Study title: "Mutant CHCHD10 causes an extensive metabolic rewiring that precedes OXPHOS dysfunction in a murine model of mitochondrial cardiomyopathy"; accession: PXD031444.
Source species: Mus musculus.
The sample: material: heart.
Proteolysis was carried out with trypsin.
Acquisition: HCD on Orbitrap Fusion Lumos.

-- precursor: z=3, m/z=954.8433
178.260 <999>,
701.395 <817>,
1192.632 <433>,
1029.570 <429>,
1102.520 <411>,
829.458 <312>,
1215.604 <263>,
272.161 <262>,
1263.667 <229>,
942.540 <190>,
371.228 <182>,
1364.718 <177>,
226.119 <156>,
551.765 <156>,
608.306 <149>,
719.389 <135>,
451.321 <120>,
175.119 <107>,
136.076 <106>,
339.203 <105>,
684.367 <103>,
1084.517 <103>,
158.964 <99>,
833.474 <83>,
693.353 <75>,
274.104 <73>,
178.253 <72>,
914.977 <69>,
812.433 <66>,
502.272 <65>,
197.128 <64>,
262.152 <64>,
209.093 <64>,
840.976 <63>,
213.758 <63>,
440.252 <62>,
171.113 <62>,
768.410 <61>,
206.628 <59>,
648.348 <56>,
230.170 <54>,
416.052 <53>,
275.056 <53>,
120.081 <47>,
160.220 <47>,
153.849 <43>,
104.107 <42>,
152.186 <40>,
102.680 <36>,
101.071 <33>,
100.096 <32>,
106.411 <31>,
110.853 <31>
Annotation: y6 at 701.395 | y10 at 1192.632 | y9 at 1029.570 | b11 at 1102.520 | y7 at 829.458 | b12 at 1215.604 | b3 at 272.161 | y11 at 1263.667 | y8 at 942.540 | b4 at 371.228 | y12 at 1364.718 | int(QP) at 226.119 | y1 at 175.119 | Imm-Y at 136.076 | int(LQP) at 339.203 | y6-17 at 684.367 | b11-18 at 1084.517 | y7-17 at 812.433 | b5 at 502.272 | y2 at 262.152 | int(PQLT) at 440.252 | int(GL) at 171.113 | Imm-Q at 101.071
Ranked matches:
#1 TGLVMQETGQGLVALTAYSLQPQLTSR, 0.99
Calculated mass: 2861.4957 Da
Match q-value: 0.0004
Source protein: Xin actin-binding repeat-containing protein 1 (Xirp1, O70373)
Location: 897-923
Stretches of unproven order: T1-L3, Q6-G11, V13-L15, P22-T25